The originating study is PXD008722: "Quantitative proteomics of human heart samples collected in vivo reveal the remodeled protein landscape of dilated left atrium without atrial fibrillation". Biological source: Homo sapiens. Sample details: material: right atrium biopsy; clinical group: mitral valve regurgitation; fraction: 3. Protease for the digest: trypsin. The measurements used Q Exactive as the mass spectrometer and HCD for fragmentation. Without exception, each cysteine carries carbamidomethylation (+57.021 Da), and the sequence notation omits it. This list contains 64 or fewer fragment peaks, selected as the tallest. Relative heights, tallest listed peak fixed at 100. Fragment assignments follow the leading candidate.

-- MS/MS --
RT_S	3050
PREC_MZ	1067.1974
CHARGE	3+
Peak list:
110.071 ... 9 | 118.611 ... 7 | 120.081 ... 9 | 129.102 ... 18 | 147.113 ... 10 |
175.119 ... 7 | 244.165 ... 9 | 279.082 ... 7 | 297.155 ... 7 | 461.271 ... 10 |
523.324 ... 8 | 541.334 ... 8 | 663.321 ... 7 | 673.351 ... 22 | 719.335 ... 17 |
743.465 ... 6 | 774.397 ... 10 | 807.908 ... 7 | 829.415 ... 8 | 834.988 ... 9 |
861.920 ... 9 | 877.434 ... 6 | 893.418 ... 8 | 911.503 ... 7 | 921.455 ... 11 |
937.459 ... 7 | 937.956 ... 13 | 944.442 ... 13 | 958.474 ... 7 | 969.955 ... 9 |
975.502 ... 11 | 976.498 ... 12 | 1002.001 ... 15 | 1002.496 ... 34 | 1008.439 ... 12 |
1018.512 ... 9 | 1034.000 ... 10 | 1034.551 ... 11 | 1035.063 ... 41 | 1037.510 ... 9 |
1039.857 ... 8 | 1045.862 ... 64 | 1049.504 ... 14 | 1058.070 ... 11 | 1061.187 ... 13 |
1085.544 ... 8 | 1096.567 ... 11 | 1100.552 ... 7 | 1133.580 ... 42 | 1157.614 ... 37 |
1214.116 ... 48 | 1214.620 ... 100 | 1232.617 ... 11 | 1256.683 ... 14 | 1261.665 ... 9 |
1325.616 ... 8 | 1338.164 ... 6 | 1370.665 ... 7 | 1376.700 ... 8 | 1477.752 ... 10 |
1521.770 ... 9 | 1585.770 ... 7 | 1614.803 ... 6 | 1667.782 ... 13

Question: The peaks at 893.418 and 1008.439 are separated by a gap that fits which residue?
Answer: Gap: 115.021 | Match: asparagine (N) with deamidation | Residue mass: 115.027

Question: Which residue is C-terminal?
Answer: Lysine, i.e. K.

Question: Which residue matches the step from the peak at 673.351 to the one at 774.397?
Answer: The difference is 101.046, which corresponds to threonine (T), residue mass 101.048.

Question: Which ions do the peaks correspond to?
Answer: 147.113 (y1 +K); 461.271 (y4 +QSV); 673.351 (y6 +PD); 774.397 (y7 +T); 937.459 (y8 +Y); 1133.580 (y10 +PV); 1261.665 (y11 +K); 1376.700 (y12 +D); 1477.752 (y13 +T); 1614.803 (y14 +H); 807.908 (y14 2+); 1096.567 (y19 2+); 893.418 (b7); 1008.439 (b8 +N(+0.98)); 1325.616 (b11 +GFL); 1585.770 (b13 +FI); 861.920 (b14 2+ +H); 969.955 (b16 2+ +TD); 1034.000 (b17 2+ +K); 129.102 (y1-H2O); 1018.512 (y9-H2O); 829.415 (b7-CH4SO); 944.442 (b8-CH4SO); 1521.770 (b13-CH4SO); 1045.862 (precursor-CH4SO 3+); 1061.187 (precursor-H2O 3+); 110.071 (immonium H); 120.081 (immonium F)

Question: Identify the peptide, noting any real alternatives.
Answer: RM(+15.99)PITYDN(+0.98)GFLFIHTDKPVYTPDQSVK
Reliability: strong, 90%
Other possibilities: RMP(+15.99)ITYDN(+0.98)GFLFIHTDKPVYTPDQSVK [very weak, 10%]
Too few site-determining ions to place the modification firmly.